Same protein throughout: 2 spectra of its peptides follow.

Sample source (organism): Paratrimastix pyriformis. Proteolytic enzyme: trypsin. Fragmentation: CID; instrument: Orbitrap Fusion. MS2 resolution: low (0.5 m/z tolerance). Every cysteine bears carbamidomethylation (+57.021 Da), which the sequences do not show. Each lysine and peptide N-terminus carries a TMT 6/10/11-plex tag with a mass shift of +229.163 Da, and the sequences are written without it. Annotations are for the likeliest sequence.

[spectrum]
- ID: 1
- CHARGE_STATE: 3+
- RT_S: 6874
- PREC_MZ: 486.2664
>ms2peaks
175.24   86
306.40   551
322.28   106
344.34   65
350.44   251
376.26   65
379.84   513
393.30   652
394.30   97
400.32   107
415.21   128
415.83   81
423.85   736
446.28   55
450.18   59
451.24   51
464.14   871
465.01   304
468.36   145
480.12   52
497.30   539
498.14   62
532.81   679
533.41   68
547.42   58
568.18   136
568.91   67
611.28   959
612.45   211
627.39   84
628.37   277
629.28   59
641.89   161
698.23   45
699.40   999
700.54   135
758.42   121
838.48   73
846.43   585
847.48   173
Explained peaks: 175.24: y1 +R; 322.28: y2 +M[+15.9949]; 393.30: y3 +A; 464.14: y4 +A; 611.28: y5 +F; 306.40: y5^2+; 758.42: y6 +F; 379.84: y6^2+; 415.21: y7^2+ +A; 628.37: b4; 699.40: b5 +A; 350.44: b5^2+; 846.43: b6 +F; 423.85: b6^2+; 497.30: b7^2+ +F; 532.81: b8^2+ +A; 568.18: b9^2+ +A; 641.89: b10^2+ +M[+15.9949]; 376.26: y3-NH3; 446.28: y4-H2O; 394.30: y3 isotope; 465.01: y4 isotope; 612.45: y5 isotope; 629.28: b4 isotope; 700.54: b5 isotope; 847.48: b6 isotope
Best match: IVGEAFFAAM[+15.9949]R
Probability: 99%

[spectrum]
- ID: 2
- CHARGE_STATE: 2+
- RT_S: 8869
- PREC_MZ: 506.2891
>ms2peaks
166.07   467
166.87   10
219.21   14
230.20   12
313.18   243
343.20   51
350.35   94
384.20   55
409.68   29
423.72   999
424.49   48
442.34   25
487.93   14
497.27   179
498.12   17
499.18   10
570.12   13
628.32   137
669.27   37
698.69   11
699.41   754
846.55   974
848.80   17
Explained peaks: 166.07: y1 +F; 313.18: y2 +F; 384.20: y3 +A; 669.27: y6 +VGE; 343.20: b1 +I; 442.34: b2 +V; 628.32: b4 +GE; 699.41: b5 +A; 846.55: b6 +F; 497.27: parent-H2O^2+
Best match: IVGEAFF
Probability: 99%

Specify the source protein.
Phosphoglycerate dehydrogenase (PAPYR_6384, A0ABQ8UHT1).

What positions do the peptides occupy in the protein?
IVGEAFF (238-244), IVGEAFFAAMR (238-248).

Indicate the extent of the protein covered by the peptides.
That is 11 of 343 residues, so 3%.